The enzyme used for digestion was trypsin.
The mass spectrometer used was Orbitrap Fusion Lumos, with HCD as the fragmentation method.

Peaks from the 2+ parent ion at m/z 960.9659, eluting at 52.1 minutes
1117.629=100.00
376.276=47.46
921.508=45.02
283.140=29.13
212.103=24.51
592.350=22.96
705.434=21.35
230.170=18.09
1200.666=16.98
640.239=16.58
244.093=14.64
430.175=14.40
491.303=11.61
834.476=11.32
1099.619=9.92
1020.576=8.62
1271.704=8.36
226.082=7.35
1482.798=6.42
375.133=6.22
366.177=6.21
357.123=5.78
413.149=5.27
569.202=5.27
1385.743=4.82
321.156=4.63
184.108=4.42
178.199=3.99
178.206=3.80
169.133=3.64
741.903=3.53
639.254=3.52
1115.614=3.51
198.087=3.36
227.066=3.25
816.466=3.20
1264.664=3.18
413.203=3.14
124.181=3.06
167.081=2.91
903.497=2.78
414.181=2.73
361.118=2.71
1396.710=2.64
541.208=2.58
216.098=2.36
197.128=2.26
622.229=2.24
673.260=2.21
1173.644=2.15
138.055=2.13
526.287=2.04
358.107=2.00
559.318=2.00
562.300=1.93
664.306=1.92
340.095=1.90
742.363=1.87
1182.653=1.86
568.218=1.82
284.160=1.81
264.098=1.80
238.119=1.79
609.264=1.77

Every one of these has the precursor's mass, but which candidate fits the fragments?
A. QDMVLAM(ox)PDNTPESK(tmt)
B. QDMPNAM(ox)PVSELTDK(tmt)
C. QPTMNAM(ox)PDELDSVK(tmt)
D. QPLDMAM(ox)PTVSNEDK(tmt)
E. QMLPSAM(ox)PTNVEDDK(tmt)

Selected: B, QDMPNAM(ox)PVSELTDK(tmt).

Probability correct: 0.99
Peak assignments: 169.133 is int. PV-CO, 184.108 is int. PN-CO, 197.128 is int. PV, 212.103 is int. PN, 216.098 is a2, 226.082 is b2-H2O, 227.066 is b2-NH3, 230.170 is tag ion, 244.093 is b2, 283.140 is int. PNA, 284.160 is int. PVS, 357.123 is b3-H2O, 358.107 is b3-NH3, 375.133 is b3, 376.276 is y1, 413.203 is int. PVSE, 414.181 is int. MPNA, 430.175 is int. PNAM(ox), 491.303 is y2, 526.287 is int. PVSEL, 559.318 is y8^2+, 568.218 is b5-H2O, 569.202 is b5-NH3, 592.350 is y3, 639.254 is b6-H2O, 640.239 is b6-NH3, 705.434 is y4, 816.466 is y5-H2O, 834.476 is y5, 903.497 is y6-H2O, 921.508 is y6, 1020.576 is y7, 1099.619 is y8-H2O, 1117.629 is y8, 1200.666 is y9-CH4SO, 1264.664 is y9, 1271.704 is y10-CH4SO, 1385.743 is y11-CH4SO, 1482.798 is y12-CH4SO